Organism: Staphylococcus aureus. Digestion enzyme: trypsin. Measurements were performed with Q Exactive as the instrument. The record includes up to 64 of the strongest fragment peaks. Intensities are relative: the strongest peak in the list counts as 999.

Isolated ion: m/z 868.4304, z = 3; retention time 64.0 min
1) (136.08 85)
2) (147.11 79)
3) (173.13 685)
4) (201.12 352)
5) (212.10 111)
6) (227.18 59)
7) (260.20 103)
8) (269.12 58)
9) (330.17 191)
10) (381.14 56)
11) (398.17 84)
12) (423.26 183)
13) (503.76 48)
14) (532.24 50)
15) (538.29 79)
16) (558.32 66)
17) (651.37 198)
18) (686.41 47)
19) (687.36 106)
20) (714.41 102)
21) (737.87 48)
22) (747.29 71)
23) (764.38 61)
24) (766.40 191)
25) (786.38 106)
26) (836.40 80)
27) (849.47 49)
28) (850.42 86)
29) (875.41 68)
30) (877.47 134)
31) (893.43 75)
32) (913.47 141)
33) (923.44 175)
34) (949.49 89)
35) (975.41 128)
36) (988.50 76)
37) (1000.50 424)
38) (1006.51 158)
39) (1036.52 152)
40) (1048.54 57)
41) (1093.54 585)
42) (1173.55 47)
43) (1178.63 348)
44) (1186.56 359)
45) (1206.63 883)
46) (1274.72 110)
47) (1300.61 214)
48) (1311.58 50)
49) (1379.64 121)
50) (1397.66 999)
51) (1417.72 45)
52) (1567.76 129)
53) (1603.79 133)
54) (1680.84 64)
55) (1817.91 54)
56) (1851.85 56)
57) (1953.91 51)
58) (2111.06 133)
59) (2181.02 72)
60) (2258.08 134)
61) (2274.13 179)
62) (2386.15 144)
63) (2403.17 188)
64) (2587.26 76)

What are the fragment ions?
147.11 → y1+
260.20 → y2+
423.26 → y3+
538.29 → y4+
651.37 → y5+
766.40 → y6+
913.47 → y7+
1000.50 → y8+
1186.56 → y10+
1300.61 → y11+
1397.66 → y12+
1567.76 → y14+
1680.84 → y15+
1817.91 → y16+
2111.06 → y19+
2274.13 → y20+
2403.17 → y21+
201.12 → b2+
330.17 → b3+
786.38 → b7+
923.44 → b8+
1036.52 → b9+
1093.54 → b10+
1206.63 → b11+
1417.72 → b13+
737.87 → b14++
1603.79 → b15+
2181.02 → b20+
1379.64 → y12-H2O+
2386.15 → y21-NH3+
532.24 → b5-H2O+
173.13 → a2+
1178.63 → a11+
212.10 → int PN
269.12 → int PNG
398.17 → int PNGE
136.08 → imm Y

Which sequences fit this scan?
SLEYGVHHLGLPNGESFDLDYIK 0.99

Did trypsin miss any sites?
Missed sites: 0.

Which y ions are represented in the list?
y1, y2, y3, y4, y5, y6, y7, y8, y10, y11, y12, y14, y15, y16, y19, y20 and y21.

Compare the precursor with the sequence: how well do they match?
Since the calculated m/z is 868.4307, the error works out to -0.4 ppm.

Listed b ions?
b2, b3, b7, b8, b9, b10, b11, b13, b14, b15 and b20.